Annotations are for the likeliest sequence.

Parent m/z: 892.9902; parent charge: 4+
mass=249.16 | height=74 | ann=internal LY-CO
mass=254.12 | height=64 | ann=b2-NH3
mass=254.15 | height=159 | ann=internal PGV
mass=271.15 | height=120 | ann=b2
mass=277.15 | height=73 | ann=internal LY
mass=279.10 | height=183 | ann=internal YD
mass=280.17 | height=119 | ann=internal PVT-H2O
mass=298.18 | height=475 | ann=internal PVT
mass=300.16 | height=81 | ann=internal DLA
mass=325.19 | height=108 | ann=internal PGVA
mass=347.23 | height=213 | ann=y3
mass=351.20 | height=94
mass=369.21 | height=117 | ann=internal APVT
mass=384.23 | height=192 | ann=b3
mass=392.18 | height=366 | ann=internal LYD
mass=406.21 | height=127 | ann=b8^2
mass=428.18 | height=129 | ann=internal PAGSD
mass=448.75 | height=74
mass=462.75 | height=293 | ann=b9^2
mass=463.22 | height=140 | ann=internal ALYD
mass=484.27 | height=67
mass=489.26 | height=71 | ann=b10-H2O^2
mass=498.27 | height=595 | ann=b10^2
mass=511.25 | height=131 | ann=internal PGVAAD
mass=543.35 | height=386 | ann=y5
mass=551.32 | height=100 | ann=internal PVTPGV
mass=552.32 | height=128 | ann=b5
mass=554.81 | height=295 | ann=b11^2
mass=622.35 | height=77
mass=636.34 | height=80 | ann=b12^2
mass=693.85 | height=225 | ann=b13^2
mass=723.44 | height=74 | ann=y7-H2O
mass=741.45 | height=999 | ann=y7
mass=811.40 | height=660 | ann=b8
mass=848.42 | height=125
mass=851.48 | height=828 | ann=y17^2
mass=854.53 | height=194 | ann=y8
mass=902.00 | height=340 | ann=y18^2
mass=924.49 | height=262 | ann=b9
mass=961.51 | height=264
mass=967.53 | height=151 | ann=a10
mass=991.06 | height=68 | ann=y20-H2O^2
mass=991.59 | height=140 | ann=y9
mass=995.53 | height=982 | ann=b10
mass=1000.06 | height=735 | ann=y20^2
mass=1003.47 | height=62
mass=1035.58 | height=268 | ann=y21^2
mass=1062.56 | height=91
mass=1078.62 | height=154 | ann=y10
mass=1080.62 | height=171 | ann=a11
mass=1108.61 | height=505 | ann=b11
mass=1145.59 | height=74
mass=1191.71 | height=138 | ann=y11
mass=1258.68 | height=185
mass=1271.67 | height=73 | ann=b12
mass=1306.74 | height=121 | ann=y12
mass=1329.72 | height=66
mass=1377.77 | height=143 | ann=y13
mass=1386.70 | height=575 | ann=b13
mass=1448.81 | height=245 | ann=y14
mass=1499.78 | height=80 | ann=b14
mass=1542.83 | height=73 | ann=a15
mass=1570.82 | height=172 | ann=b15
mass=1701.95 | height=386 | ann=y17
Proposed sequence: NRLPAGSDLALYDIAPVTPGVAADLSHIPTPVSIK, 99%
Mods: none; Formula: C161H262N42O49; Monoisotopic mass: 3567.9301 Da; Intensity explained: 92%; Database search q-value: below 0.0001; Precursor neutral mass: 3567.932 Da; Order not shown by the fragments: N1-R2, P4-A5, G6-D8, P16-V17, P19-V21, P29-T30, P31-V32, S33-K35

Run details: Organism(s): Aliivibrio salmonicida LFI1238. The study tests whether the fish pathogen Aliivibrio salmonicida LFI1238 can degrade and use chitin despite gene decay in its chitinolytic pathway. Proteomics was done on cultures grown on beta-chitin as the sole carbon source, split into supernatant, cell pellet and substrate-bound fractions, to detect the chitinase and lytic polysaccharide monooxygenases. The sample: strain: LFI1238; medium: minimal medium with 1% beta-chitin as sole carbon source; time: mid-exponential phase. Protease: trypsin. Run on Q Exactive, fragmented with HCD.